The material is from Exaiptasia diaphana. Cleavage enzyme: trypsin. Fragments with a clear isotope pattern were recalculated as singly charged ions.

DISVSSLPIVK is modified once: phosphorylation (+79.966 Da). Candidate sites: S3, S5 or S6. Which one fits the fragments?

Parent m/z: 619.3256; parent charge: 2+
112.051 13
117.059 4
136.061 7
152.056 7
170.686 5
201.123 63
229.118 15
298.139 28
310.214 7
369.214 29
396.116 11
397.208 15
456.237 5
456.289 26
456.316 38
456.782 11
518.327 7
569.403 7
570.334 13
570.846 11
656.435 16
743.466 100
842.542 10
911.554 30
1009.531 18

S3 bears the modification, and the peptide is DIS[Phospho]VSSLPIVK. b3 at 396.116, y7 at 743.466 and y8 at 842.542 can be explained by S3 but not by S5. The evidence from b3 at 396.116, y6 at 656.435 and y7 at 743.466 fits S3 and not S6.

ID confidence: very strong, 99%
Interpreted peaks: [(201.123, "a2"), (229.118, "b2"), (298.139, "b3-H3PO4"), (310.214, "int PIV"), (396.116, "b3"), (397.208, "b4-H3PO4"), (456.316, "y4"), (569.403, "y5"), (570.334, "prec-H3PO4++"), (656.435, "y6"), (743.466, "y7"), (842.542, "y8"), (911.554, "y9-H3PO4"), (1009.531, "y9")]